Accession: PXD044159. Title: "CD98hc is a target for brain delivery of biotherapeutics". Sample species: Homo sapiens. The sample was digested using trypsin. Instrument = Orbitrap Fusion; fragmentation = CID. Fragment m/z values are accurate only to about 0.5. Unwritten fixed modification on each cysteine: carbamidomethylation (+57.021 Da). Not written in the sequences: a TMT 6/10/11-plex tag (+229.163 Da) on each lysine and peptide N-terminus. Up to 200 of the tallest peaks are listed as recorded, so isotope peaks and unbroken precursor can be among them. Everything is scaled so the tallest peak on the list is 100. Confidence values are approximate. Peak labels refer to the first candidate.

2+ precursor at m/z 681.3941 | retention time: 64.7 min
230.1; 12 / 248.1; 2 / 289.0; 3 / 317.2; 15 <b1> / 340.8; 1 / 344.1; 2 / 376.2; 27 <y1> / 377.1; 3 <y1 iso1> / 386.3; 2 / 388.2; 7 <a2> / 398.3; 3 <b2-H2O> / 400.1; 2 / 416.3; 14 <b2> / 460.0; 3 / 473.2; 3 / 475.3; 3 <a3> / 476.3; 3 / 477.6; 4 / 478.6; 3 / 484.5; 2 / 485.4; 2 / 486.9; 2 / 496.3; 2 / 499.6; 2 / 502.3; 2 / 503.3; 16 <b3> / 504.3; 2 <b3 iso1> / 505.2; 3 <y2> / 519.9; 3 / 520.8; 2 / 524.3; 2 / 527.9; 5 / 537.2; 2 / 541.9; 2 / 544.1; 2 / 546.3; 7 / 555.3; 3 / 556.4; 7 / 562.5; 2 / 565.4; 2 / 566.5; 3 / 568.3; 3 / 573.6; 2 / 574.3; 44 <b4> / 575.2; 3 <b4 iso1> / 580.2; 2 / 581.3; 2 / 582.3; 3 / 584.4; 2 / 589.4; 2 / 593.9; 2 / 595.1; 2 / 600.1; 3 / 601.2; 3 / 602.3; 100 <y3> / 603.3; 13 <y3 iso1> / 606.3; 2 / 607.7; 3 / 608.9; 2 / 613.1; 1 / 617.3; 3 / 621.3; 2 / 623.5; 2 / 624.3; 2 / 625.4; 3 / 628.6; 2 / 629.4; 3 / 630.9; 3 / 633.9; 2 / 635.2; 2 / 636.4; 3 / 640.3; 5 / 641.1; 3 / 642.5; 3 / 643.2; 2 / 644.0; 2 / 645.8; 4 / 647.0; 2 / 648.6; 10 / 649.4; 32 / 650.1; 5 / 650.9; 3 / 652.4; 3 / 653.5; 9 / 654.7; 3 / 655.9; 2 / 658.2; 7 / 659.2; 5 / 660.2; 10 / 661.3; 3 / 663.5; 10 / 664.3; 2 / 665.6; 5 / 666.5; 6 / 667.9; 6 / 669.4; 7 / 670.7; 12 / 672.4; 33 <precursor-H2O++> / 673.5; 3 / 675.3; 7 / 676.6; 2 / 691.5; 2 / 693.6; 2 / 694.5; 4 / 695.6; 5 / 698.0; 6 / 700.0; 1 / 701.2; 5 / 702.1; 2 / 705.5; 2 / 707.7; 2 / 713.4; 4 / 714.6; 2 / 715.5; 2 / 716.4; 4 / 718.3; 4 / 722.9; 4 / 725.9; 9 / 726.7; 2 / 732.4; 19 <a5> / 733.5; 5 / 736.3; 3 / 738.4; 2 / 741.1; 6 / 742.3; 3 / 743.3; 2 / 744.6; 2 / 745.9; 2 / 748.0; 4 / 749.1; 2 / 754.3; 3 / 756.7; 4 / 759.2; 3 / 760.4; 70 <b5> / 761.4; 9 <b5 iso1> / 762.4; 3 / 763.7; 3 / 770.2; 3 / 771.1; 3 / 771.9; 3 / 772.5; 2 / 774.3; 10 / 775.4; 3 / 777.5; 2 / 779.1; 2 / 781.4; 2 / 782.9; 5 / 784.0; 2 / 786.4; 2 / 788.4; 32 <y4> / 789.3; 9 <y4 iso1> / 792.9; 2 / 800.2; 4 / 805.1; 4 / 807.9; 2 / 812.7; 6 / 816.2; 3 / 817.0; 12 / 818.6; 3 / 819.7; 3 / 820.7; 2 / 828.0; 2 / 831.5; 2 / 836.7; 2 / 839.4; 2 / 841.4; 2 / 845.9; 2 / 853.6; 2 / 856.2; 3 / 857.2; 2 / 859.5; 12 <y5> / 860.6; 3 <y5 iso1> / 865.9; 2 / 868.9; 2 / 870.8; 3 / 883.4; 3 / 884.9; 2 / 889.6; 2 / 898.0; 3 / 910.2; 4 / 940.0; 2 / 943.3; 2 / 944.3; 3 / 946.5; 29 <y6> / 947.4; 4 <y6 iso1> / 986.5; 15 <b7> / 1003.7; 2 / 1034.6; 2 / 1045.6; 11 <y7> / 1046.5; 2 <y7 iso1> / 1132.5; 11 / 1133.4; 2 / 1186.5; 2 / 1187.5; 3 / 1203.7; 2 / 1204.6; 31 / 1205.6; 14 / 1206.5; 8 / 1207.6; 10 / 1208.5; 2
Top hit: SVSAWPEK
Probability: 99%
Elemental formula: C57[13C]8H102N12[15N]2O17
Error: -1.5 ppm
Share of listed intensity explained: 44%
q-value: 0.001
Protein: Cytosolic non-specific dipeptidase (CNDP2, Q96KP4)
Position in protein: 30-37
Observed mass: 1360.774 Da
Specificity: one end was not made by the enzyme